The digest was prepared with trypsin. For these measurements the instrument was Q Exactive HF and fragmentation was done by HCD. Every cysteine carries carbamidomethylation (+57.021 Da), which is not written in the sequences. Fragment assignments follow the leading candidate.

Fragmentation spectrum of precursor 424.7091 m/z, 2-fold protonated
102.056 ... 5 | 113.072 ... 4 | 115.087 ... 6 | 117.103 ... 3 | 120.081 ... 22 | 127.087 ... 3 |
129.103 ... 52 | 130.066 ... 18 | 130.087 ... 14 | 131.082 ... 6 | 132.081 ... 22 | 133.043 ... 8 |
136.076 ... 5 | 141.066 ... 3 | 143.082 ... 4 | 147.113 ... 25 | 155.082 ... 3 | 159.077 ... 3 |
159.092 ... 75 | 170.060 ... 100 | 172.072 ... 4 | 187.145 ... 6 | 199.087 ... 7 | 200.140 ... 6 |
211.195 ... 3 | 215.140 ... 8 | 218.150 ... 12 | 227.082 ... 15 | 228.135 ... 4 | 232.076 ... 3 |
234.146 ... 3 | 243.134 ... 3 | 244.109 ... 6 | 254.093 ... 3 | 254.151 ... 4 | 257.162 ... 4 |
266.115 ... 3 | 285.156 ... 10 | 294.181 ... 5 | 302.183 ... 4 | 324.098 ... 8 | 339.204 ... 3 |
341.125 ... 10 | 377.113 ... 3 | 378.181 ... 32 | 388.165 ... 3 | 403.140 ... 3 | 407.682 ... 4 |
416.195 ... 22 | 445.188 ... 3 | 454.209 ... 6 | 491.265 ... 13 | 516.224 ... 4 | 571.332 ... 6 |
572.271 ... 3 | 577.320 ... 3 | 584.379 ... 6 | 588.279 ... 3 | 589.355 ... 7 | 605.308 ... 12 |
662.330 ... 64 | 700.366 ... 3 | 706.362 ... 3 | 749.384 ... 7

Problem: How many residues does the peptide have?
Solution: 7 amino acid residues.

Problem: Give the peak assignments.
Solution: y1 +K = 147.113, y2 +A = 218.150, y3 +C = 378.181, y4 +I = 491.265, y5 +N = 605.308, y6 +G = 662.330, b2 +WG = 244.109, y1-H2O = 129.103, y1-NH3 = 130.087, y2-H2O = 200.140, y5-NH3 = 588.279, b3-NH3 = 341.125, b4-NH3 = 454.209, precursor-NH3++ = 416.195, internal GN = 172.072, internal NI = 228.135, internal CA = 232.076, internal GNI = 285.156, internal NIC = 388.165, internal GNIC = 445.188, C(cam) immonium = 133.043, W immonium = 159.092

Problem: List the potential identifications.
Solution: {"WGNICAK": 0.99}

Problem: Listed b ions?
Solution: b2.

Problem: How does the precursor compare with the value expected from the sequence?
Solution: The calculated value is m/z 424.7078, and the resulting error is +3.0 ppm.

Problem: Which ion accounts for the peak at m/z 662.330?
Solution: At m/z 662.330: y6, corresponding to the last 6 residues (GNICAK), charge 1+.

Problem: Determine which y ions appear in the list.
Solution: y1, y2, y3, y4, y5 and y6.